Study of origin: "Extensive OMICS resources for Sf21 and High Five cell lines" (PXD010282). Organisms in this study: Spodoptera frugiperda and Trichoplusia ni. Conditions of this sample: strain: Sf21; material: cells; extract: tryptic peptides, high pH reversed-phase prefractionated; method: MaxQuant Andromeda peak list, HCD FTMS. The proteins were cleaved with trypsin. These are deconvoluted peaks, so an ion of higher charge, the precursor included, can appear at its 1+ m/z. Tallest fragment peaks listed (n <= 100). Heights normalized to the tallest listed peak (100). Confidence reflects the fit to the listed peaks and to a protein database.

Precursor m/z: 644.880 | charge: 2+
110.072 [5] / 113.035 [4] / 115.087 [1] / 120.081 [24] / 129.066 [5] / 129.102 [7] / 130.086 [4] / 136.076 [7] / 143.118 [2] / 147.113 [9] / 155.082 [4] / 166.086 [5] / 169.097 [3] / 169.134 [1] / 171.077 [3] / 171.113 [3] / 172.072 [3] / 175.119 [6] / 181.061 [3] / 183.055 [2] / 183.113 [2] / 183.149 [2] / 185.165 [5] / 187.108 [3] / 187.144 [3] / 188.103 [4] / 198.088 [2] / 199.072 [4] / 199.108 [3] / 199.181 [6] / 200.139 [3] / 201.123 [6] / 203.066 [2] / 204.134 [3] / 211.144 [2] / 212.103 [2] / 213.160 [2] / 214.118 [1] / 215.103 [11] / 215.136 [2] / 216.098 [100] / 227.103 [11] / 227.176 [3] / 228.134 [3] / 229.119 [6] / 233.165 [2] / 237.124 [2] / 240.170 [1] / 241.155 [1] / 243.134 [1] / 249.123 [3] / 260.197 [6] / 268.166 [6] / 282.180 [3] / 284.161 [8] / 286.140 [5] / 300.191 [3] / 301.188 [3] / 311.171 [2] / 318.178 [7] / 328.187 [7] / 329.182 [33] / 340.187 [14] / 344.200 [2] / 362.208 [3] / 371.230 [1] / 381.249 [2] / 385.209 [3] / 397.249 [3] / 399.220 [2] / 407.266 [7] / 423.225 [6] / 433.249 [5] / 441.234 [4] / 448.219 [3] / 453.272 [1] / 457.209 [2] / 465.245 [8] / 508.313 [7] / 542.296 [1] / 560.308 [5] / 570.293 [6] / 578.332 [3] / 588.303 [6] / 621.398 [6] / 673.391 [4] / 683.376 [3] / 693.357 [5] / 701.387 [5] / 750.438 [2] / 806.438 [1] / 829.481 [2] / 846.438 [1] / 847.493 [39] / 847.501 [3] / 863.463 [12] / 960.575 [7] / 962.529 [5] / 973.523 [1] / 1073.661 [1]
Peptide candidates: {"TNIIPELTFLK": "99%"}
Theoretical neutral mass: 1287.7438 Da
Intensity explained: 59%
Neutral mass: 1287.745 Da
Explained peaks: imm(F) at 120.081; y(1)-H2O at 129.102; y(1)-NH3 at 130.086; y(1) at 147.113; int IP-CO at 183.149; a(2) at 188.103; b(2)-H2O at 198.088; b(2)-NH3 at 199.072; int PE-CO at 199.108; int II-CO at 199.181; int NI-CO at 200.139; int IP at 211.144; b(2) at 216.098; int PE at 227.103; int II at 227.176; int NI at 228.134; int EL at 243.134; int TF at 249.123; y(2) at 260.197; a(3) at 301.188; b(3)-H2O at 311.171; b(3) at 329.182; int IPE at 340.187; int LTF-H2O at 344.200; int LTF at 362.208; y(3) at 407.266; int PELT at 441.234; int IIPE at 453.272; y(4) at 508.313; int PELTF at 588.303; y(5) at 621.398; int PELTFL at 701.387; y(6) at 750.438; y(7)-H2O at 829.481; y(7) at 847.493; y(8) at 960.575; y(9) at 1073.661